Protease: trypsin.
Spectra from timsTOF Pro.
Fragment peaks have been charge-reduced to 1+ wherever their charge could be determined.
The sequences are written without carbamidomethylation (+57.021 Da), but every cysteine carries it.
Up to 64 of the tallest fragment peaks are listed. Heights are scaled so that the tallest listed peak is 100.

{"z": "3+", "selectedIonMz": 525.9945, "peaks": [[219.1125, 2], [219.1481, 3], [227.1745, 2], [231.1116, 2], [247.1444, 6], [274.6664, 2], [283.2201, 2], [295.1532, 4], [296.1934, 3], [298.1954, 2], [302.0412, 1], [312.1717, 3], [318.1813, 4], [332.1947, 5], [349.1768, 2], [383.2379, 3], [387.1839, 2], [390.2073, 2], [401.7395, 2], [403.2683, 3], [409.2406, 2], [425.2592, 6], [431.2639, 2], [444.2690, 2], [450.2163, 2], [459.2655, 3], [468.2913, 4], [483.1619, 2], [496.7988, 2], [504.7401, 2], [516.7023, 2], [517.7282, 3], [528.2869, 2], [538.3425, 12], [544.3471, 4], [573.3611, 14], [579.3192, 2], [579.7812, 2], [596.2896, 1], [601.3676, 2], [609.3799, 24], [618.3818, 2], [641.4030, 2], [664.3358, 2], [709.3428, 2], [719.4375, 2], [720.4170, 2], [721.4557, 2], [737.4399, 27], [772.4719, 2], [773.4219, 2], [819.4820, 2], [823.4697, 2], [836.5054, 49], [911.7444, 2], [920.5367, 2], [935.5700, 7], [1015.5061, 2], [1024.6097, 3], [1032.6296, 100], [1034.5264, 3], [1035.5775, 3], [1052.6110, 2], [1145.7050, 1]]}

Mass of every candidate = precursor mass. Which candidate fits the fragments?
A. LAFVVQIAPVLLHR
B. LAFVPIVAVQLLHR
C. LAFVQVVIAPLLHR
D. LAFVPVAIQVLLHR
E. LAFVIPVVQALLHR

E (LAFVIPVVQALLHR).

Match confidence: near certain, 99%
Fragment assignments: 219.11 [internal AF] | 219.15 [internal FV-CO] | 227.17 [internal LL] | 247.14 [internal FV] | 295.15 [y2-NH3] | 296.19 [internal PVV] | 312.17 [y2] | 318.18 [internal AFV] | 332.19 [b3] | 403.27 [a4] | 425.26 [y3] | 431.26 [b4] | 468.29 [y8^2] | 538.34 [y4] | 544.35 [b5] | 573.36 [y10^2] | 609.38 [y5] | 641.40 [b6] | 720.42 [y6-NH3] | 737.44 [y6] | 819.48 [y7-NH3] | 836.51 [y7] | 935.57 [y8] | 1032.63 [y9] | 1145.71 [y10]